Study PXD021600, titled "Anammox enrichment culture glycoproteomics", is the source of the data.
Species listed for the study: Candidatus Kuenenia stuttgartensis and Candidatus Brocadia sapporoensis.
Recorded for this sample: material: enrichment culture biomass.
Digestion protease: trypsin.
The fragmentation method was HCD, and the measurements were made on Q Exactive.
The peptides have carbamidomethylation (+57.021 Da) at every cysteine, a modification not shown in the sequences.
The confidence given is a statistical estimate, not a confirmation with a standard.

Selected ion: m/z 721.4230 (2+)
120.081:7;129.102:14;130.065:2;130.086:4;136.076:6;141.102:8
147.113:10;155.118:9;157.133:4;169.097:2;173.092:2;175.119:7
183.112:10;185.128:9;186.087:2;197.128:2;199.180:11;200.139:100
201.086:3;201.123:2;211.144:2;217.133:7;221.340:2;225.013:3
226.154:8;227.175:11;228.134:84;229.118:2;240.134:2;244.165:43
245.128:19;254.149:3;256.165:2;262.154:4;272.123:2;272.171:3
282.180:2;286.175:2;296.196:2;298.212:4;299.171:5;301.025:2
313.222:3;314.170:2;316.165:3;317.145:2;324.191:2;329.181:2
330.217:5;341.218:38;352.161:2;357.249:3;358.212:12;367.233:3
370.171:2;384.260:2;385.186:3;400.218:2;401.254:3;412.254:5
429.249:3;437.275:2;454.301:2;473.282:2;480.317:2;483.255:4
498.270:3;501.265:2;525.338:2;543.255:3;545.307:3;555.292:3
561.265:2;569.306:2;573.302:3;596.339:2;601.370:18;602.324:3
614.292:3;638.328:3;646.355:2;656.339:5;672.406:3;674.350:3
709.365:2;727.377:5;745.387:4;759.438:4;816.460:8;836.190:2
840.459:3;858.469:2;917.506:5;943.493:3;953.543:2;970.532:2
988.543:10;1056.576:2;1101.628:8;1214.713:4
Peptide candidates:
#1 NIILATGSAPFIPK	secure
PTMs: none; Formula: C68H112N16O18; Error: -1.8 ppm; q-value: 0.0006; Species: Kuenenia stuttgartiensis; Residues the ladder does not order: N1-I2, P10-F11
Fragment ions:
120.081,Imm-F
129.102,y1-H2O
130.086,y1-NH3
141.102,int AP-CO
147.113,y1
157.133,int LA-CO
169.097,int AP
173.092,int AT
185.128,int LA
199.180,int II-CO
200.139,a2
211.144,int IP
217.133,int PF-CO
226.154,y2-H2O
227.175,int II
228.134,b2
244.165,y2
245.128,int PF
286.175,int LAT
298.212,int ILA
313.222,a3
316.165,int APF
317.145,int ATGS
324.191,b3-NH3
341.218,b3
357.249,y3
358.212,int PFI
400.218,y8-NH3²⁺
429.249,int APFI
437.275,b4-NH3
454.301,b4
525.338,b5
601.370,y5
672.406,y6
759.438,y7
816.460,y8
917.506,y9
970.532,y10-H2O
988.543,y10
1101.628,y11
1214.713,y12